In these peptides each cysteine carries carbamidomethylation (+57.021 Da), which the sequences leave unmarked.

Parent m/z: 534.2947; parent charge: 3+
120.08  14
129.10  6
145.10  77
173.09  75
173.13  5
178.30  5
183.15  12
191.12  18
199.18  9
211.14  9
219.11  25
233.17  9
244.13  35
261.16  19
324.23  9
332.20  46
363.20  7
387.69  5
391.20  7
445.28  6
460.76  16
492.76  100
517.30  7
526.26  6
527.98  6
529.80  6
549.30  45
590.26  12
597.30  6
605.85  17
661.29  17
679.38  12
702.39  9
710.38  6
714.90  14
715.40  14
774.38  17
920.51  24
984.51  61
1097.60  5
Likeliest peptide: TAAFLLPILAHMM(+15.99)R
Match confidence: 50%
Also possible: TAAFLLPILAHM(+15.99)MR (50%)
Annotated peaks, taking the likeliest candidate: {"immonium F": 120.08, "a2+": 145.10, "b2+": 173.09, "LP-CO internal": 183.15, "AF-CO internal": 191.12, "LP internal": 211.14, "AF internal": 219.11, "FL-CO internal": 233.17, "b3+": 244.13, "FL internal": 261.16, "LLP internal": 324.23, "AFL internal": 332.20, "a4+": 363.20, "y6++": 387.69, "b4+": 391.20, "AFLL internal": 445.28, "y8-CH4SO++": 460.76, "y8++": 492.76, "y9-CH4SO++": 517.30, "y4-CH4SO+": 526.26, "y9++": 549.30, "y4+": 590.26, "y5-CH4SO+": 597.30, "y10++": 605.85, "y5+": 661.29, "y11++": 679.38, "y6-CH4SO+": 710.38, "y12++": 714.90, "y12++ isotope": 715.40, "y6+": 774.38, "y8-CH4SO+": 920.51, "y8+": 984.51, "y9+": 1097.60}

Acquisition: Taxonomy: Mus musculus. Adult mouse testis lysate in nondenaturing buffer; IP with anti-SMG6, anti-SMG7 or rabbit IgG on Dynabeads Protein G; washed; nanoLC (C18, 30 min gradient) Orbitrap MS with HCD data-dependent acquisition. Experimental condition: material: chromatoid body from testis; genotype: control (Smg6 floxed, Ngn3-Cre negative); extract: DDX4 immunoprecipitation (chromatoid body isolation). The digestion used trypsin. Instrument: LTQ Orbitrap Elite; fragmentation: HCD.